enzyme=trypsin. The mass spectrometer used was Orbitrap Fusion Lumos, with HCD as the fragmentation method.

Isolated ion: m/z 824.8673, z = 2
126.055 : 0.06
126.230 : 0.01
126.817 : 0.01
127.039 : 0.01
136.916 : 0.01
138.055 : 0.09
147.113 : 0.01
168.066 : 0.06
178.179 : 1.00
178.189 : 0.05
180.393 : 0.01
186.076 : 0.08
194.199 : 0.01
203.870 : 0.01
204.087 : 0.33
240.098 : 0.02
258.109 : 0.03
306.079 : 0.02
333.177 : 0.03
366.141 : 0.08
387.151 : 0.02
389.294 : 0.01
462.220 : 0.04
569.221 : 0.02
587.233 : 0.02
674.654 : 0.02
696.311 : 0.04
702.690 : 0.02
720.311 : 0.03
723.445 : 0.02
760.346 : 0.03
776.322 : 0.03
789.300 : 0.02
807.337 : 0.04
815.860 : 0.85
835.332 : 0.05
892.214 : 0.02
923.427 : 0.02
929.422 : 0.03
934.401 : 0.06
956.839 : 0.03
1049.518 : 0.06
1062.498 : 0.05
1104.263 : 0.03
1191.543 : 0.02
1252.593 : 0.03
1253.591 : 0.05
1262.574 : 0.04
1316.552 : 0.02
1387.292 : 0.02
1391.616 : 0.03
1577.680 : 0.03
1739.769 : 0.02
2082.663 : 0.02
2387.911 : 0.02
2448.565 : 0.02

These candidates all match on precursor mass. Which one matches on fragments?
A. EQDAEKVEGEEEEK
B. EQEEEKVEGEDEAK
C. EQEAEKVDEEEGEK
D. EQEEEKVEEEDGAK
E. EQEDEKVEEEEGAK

C (EQEAEKVDEEEGEK).

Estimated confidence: 0.99
Identified fragments: y1 (147.113), b2-H2O (240.098), b2 (258.109), y3 (333.177), b3 (387.151), y4 (462.220), b5-H2O (569.221), b5 (587.233), y12^2 (696.311), y6 (720.311), y13^2 (760.346), precursor-H2O^2 (815.860), y7 (835.332), b8 (929.422), y8 (934.401), y9 (1062.498), y10 (1191.543), y11 (1262.574), b11 (1316.552), y12 (1391.616)